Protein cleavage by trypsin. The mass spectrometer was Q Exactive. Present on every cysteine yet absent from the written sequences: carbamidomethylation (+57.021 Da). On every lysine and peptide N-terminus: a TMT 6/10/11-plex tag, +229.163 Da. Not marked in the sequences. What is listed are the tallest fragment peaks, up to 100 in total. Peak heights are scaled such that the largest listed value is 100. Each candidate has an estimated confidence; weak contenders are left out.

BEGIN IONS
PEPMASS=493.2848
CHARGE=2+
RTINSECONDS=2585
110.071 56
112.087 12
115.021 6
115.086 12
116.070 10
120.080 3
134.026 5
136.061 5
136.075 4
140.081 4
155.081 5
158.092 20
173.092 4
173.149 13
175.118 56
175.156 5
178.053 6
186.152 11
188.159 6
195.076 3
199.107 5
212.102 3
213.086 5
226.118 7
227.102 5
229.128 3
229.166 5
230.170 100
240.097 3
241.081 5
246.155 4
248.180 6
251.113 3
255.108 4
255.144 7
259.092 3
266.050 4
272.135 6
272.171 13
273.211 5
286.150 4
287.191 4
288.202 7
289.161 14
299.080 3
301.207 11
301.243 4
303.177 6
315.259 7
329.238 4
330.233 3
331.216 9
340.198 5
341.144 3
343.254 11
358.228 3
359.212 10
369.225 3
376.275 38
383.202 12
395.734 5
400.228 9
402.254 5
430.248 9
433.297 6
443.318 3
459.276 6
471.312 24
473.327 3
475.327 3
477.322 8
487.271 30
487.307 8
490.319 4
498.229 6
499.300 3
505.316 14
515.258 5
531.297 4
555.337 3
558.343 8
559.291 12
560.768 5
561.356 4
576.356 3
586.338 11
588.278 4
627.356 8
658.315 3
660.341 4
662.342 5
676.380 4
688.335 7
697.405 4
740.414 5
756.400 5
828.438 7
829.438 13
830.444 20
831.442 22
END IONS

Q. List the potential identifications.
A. EQVPGAR, near certain, 98%

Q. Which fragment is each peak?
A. 230.170 is tag ion, 175.118 is y(1), 487.271 is b(2), 158.092 is y(1)-NH3, 112.087 is imm R-NH3, 383.202 is y(4)-NH3, 586.338 is b(3), 359.212 is b(1), 400.228 is y(4), 331.216 is a(1), 558.343 is a(3), 627.356 is y(6), 226.118 is int. PGA, 459.276 is a(2), 303.177 is y(3), 740.414 is b(5), 286.150 is y(3)-NH3, 246.155 is y(2), 499.300 is y(5), 229.128 is y(2)-NH3

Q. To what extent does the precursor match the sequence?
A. Calc. m/z 493.2850, error -0.5 ppm.

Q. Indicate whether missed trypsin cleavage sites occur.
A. None.

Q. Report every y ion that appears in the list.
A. y1, y2, y3, y4, y5 and y6.

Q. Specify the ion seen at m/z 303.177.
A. Assignment for m/z 303.177: y(3), i.e. the last 3 residues (GAR), charge 1+.